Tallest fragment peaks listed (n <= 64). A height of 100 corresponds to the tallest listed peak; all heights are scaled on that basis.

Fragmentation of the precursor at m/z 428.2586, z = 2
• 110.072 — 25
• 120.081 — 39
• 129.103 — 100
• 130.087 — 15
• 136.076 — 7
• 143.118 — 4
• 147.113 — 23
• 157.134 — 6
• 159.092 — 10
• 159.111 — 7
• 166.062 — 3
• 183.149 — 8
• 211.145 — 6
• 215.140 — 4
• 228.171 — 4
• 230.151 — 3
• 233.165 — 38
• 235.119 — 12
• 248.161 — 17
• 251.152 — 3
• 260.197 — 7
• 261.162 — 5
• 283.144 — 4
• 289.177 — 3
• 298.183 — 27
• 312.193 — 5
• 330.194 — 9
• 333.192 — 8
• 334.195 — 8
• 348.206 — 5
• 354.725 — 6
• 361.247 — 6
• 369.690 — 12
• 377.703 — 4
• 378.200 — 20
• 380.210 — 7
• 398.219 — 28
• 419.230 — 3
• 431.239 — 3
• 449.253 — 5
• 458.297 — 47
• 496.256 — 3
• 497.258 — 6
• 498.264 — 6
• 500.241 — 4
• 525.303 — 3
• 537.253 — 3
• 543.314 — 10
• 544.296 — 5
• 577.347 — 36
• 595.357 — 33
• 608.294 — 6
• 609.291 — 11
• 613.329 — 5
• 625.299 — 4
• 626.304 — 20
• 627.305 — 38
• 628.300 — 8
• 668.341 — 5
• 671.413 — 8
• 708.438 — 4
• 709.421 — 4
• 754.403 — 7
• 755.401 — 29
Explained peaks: 147.113 y1+ +K, 248.161 y2+ +T, 361.247 y3+ +I, 458.297 y4+ +P, 595.357 y5+ +H, 298.183 y5++, 708.438 y6+ +I, 354.725 y6++, 261.162 b2+ +FI, 398.219 b3+ +H, 129.103 y1-H2O+, 130.087 y1-NH3+, 230.151 y2-H2O+, 577.347 y5-H2O+, 289.177 y5-H2O++, 380.210 b3-H2O+, 233.165 a2+, 183.149 int PI-CO, 211.145 int PI, 215.140 int IT, 235.119 int HP, 251.152 int IH, 312.193 int PIT, 348.206 int IHP, 449.253 int HPIT, 110.072 imm H, 120.081 imm F
Candidate: FIHPITK
ID confidence: 99%
Not ruled out: none found
Elemental formula: C42H66N10O9
Error: +1.4 ppm
Bond coverage: 6 of 6
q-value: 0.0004
From protein: Pseudouridine synthase:Pseudouridine synthase, Rlu. Related protein (MMP1010, Q6LYI1)
Position in protein: 270-276
Species: Methanococcus maripaludis
Stretches of unproven order: none

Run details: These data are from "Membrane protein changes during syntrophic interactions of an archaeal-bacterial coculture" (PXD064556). Organisms in this study: Nitratidesulfovibrio vulgaris str. Hildenborough and Methanococcus maripaludis S2. Experimental condition: treatment: monoculture; material: whole cells; medium: CCMA medium, anaerobic, 37 °C; time: stationary phase. Protein digestion was performed with trypsin. The peptide ions were fragmented by HCD; the mass spectrometer was Orbitrap Exploris 480.